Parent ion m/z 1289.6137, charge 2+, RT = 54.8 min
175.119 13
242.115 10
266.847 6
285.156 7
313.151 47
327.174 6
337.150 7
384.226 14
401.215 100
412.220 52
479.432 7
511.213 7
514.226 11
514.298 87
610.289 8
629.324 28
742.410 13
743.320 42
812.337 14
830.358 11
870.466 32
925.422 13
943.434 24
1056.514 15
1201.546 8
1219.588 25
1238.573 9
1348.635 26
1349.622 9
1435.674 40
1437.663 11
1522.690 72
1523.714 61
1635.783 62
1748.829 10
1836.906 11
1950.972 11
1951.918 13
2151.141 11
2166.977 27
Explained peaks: 175.12 is y(1) | 401.22 is y(3) | 514.30 is y(4) | 629.32 is y(5) | 742.41 is y(6) | 870.47 is y(7) | 1219.59 is y(10) | 1348.64 is y(11) | 1435.67 is y(12) | 1522.69 is y(13) | 1635.78 is y(14) | 2166.98 is y(19) | 242.12 is b(3) | 313.15 is b(4) | 412.22 is b(5) | 743.32 is b(8) | 830.36 is b(9) | 943.43 is b(10) | 1056.51 is b(11) | 610.29 is b(7)-H2O | 812.34 is b(9)-H2O | 925.42 is b(10)-H2O | 285.16 is a(4) | 384.23 is a(5)
Ranking:
  PSGAVSEDSILSSESFDQLDLPER 0.99
Modifications: none; Molecular formula: C109H172N28O44; Precursor mass error: +1.8 ppm; Share of listed intensity explained: 80%; Backbone bonds with an ion: 16 of 23; Protein: NUAK family SNF1-like kinase 2 (NUAK2, Q9H093); Position in protein: 539-562; Observed mass: 2577.213 Da; Order taken from the database: P1-G3, S6-D8, S15-D17, P22-E23

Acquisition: organism=Homo sapiens. Protease used: trypsin. The data were collected using HCD fragmentation.